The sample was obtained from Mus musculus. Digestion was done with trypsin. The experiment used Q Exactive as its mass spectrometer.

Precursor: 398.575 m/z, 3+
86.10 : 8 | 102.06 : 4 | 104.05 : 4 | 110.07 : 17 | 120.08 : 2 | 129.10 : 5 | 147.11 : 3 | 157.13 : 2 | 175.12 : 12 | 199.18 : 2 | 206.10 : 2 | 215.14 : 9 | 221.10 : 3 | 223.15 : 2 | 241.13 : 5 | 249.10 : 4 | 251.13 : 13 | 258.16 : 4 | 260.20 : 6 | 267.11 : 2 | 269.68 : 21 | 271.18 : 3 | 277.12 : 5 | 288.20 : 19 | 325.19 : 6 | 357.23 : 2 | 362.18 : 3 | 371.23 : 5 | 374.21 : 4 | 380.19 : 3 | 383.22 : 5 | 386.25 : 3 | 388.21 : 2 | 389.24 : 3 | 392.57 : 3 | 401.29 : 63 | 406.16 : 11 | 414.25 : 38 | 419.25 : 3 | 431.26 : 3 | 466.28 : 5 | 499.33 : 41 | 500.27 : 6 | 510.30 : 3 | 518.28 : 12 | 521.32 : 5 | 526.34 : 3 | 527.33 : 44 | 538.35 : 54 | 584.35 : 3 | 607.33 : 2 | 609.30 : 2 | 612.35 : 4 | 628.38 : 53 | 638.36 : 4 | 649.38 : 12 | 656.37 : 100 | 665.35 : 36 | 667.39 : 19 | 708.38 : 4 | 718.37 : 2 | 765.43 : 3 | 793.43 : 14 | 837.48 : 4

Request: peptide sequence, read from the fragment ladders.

At charge 3+, a precursor m/z of 398.575 gives a neutral mass of 1192.703 Da.

The y series is read from the C-terminus and starts from water plus a proton (19.018):
y1 175.12: +156.10 = R
y2 288.20: +113.08 = L/I
y3 401.29: +113.09 = L/I
y4 538.35: +137.06 = H
y5 667.39: +129.04 = E
y7 837.48: +170.09 = a gap consistent with A + V, or G + L/I
End of the y ladder to MH+: 356.23 = a gap (residues unknown)

b series, read from the N-terminus, beginning at a proton (1.007):
b2 258.16: +257.15 = a gap consistent with E + K, or R + T
b3 357.23: +99.07 = V
b4 414.25: +57.02 = G
b5 527.33: +113.08 = L/I
b6 656.37: +129.04 = E
b7 793.43: +137.06 = H
Gap between the last b ion and the whole peptide (MH+, less water): 382.27 = a gap (residues unknown)

Result: <gap 257.15>VGLEHLLR, incomplete where a mass is shown. Any L could be I.

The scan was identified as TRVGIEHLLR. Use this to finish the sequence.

Gap 257.15 -> TR (257.149)
Calculated mass 1192.704 Da; observed 1192.703 Da.

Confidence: 99%
Matched peaks:
mz,ion
656.37,b6
401.29,y3
538.35,y4
628.38,a6
527.33,b5
499.33,a5
414.25,b4
269.68,y4²⁺
288.20,y2
667.39,y5
110.07,H immonium
793.43,b7
649.38,y5-H2O
175.12,y1
86.10,L/I immonium
325.19,y5-H2O²⁺
241.13,b2-NH3
521.32,y4-NH3
249.10,int. EH-H2O
258.16,b2
837.48,y7
638.36,b6-H2O
102.06,E immonium
271.18,y2-NH3
765.43,a7
392.57,p-H2O³⁺
419.25,y7²⁺
380.19,int. IEH
386.25,a4
362.18,int. IEH-H2O
510.30,b9²⁺
357.23,b3
267.11,int. EH
388.21,b7-H2O²⁺